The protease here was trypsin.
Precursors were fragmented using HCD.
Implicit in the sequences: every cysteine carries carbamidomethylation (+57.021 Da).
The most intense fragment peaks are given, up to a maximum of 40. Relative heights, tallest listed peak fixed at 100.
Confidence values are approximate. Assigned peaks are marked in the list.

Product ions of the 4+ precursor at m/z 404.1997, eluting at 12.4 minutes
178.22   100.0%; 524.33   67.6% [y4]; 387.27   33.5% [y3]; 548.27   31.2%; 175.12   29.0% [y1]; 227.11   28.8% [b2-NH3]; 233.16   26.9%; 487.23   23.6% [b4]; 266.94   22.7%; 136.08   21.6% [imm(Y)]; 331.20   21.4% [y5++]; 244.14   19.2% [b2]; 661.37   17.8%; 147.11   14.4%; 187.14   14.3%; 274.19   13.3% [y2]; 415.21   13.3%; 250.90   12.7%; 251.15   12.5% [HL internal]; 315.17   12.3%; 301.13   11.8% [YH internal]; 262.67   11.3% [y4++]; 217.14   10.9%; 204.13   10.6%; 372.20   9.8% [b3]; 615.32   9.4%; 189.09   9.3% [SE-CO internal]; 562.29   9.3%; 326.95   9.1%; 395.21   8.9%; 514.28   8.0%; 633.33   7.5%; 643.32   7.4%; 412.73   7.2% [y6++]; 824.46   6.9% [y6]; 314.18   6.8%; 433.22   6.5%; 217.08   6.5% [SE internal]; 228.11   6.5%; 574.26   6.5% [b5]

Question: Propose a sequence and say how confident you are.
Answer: SRQDSSEYHHLVR, 99%

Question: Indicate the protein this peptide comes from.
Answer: Serine/threonine-protein kinase TOUSLED (TOUSLED, Q39238), residues 219 to 231; the same sequence is also encoded elsewhere (other genes: 1).